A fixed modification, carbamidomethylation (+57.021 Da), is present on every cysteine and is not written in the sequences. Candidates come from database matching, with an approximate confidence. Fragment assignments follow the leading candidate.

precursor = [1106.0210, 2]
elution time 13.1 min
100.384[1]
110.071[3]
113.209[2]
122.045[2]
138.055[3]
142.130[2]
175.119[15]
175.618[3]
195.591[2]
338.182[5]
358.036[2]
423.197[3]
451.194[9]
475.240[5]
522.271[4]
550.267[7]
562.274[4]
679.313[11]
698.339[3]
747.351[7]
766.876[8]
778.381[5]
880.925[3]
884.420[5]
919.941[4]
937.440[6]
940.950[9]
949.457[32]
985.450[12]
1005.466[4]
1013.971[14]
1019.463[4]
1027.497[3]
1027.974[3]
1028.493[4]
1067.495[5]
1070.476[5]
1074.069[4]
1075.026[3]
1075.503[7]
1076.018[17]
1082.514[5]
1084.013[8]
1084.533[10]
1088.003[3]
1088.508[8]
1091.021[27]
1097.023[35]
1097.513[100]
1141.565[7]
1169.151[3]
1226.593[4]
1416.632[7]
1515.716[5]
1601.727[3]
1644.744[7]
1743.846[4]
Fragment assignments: 110.071: immonium H | 175.119: y1+ | 338.182: y2+ | 423.197: a4+ | 451.194: b4+ | 475.240: y3+ | 522.271: a5+ | 550.267: b5+ | 562.274: y4+ | 679.313: b6+ | 747.351: y6+ | 766.876: y12++ | 778.381: b7+ | 880.925: y14++ | 884.420: y7+ | 937.440: b16++ | 940.950: y15-NH3++ | 949.457: y15++ | 985.450: y8+ | 1005.466: y16-NH3++ | 1013.971: y16++ | 1070.476: b9+ | 1097.023: precursor-H2O++ | 1097.513: precursor-NH3++ | 1141.565: y9+ | 1226.593: b10+ | 1416.632: y11-NH3+ | 1515.716: y12-NH3+ | 1644.744: y13-NH3+ | 1743.846: y14-NH3+
Candidate: SPEHVEVYERTHGQSHYR 0.99
Molecular formula: C95H139N31O31; Calculated monoisotopic mass: 2210.0253 Da; Precursor error: +1.0 ppm; Share of listed intensity explained: 71%; Bond coverage: 14 of 17; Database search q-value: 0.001; Protein: Protamine-2 (PRM2, P04554); Cleavage: one end was not made by the enzyme; Residues the ladder does not order: S1-P2, Y8-E9, G13-Q14

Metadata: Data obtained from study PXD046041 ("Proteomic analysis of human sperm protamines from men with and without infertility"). The biological source of the sample is Homo sapiens. Recorded for this sample: material: sperm; extract: acid-extracted protamines, gel bands of protamine 1 and 2. Peptides were generated by digestion with trypsin. Data were collected on Orbitrap Fusion Lumos.